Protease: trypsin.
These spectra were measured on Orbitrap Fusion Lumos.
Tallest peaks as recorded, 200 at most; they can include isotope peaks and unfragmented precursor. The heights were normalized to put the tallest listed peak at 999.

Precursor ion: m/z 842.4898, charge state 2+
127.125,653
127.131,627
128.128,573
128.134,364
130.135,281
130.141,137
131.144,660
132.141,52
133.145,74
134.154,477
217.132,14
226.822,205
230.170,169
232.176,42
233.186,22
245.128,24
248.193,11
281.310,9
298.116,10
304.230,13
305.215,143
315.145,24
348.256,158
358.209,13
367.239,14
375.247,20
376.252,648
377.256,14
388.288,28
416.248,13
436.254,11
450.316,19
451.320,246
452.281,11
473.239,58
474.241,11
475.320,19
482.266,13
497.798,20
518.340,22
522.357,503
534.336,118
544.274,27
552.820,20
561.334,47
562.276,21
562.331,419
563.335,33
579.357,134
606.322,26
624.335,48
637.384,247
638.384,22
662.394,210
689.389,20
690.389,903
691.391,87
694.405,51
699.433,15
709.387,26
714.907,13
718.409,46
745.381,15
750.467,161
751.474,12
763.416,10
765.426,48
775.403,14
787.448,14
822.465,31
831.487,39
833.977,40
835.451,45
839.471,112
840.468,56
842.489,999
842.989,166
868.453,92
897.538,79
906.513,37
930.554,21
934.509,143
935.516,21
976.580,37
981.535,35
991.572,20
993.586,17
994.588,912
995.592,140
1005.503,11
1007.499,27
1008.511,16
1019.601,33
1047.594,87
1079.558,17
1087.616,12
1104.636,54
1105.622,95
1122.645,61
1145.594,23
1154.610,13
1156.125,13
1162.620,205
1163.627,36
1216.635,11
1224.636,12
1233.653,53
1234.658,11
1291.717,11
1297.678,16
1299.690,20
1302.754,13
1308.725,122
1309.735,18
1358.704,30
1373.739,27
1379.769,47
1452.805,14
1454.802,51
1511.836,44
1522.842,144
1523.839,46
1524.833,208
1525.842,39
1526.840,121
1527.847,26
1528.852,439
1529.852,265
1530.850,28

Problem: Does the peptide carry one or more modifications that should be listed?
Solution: Yep: a TMTpro tag on the N-terminus and a TMTpro tag on K9.

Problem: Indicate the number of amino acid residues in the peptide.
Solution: Residues: 9.

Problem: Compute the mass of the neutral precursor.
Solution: 1682.965 Da, i.e. (m/z − 1.00728) × 2.

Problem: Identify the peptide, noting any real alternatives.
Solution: (+304.21)-AWQPFLDAK(+304.21) (99%)

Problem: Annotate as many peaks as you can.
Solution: 127.125 reporter, 127.131 reporter, 128.128 reporter, 128.134 reporter, 130.135 reporter, 130.141 reporter, 131.144 reporter, 132.141 reporter, 133.145 reporter, 134.154 reporter, 217.132 internal PF-CO, 245.128 internal PF, 305.215 whole tag, 315.145 internal WQ, 348.256 a1, 358.209 internal PFL, 376.252 b1, 377.256 b1 iso1, 451.320 y1, 473.239 internal PFLD, 474.241 internal PFLD iso1, 497.798 y6^2, 522.357 y2, 534.336 a2, 544.274 internal PFLDA, 552.820 y7-H2O^2, 562.331 b2, 563.335 b2 iso1, 637.384 y3, 638.384 y3 iso1, 662.394 a3, 690.389 b3, 691.391 b3 iso1, 750.467 y4, 751.474 y4 iso1, 787.448 b4, 833.977 precursor-NH3^2, 842.489 precursor^2, 842.989 precursor^2 iso1, 897.538 y5, 906.513 a5, 934.509 b5, 935.516 b5 iso1, 976.580 y6-H2O, 994.588 y6, 995.592 y6 iso1, 1019.601 a6, 1047.594 b6, 1104.636 y7-H2O, 1105.622 y7-NH3, 1122.645 y7, 1145.594 b7-NH3, 1162.620 b7, 1163.627 b7 iso1, 1216.635 b8-NH3, 1233.653 b8, 1234.658 b8 iso1, 1308.725 y8, 1309.735 y8 iso1

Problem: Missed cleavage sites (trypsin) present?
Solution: No.